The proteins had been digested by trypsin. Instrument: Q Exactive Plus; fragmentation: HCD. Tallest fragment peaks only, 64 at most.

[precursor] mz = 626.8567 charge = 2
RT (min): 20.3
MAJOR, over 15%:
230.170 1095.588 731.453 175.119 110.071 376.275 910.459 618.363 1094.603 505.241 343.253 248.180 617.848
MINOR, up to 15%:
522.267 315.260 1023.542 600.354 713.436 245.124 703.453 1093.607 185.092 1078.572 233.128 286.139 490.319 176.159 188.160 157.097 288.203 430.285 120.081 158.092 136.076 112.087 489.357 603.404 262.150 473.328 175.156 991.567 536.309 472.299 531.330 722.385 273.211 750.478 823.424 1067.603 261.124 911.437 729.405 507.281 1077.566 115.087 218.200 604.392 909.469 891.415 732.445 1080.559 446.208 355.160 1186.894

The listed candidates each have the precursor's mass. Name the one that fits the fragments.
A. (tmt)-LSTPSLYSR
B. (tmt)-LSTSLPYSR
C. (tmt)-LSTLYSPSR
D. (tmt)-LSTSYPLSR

Candidate B, (tmt)-LSTSLPYSR. Looking at matched b and y ions, we get 9 for A, 12 for B, 9 for C and 10 for D.

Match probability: 0.99
Peak labels: {"175.119": "y1+ +R", "262.150": "y2+ +S", "522.267": "y4+ +PY", "722.385": "y6+ +SL", "823.424": "y7+ +T", "910.459": "y8+ +S", "343.253": "b1+ +(tmt)-L", "430.285": "b2+ +S", "531.330": "b3+ +T", "618.363": "b4+ +S", "731.453": "b5+ +L", "991.567": "b7+ +PY", "158.092": "y1-NH3+", "245.124": "y2-NH3+", "505.241": "y4-NH3+", "600.354": "b4-H2O+", "713.436": "b5-H2O+", "315.260": "a1+", "703.453": "a5+", "617.848": "p-H2O++", "112.087": "Imm-R-NH3", "136.076": "Imm-Y", "230.170": "tag ion"}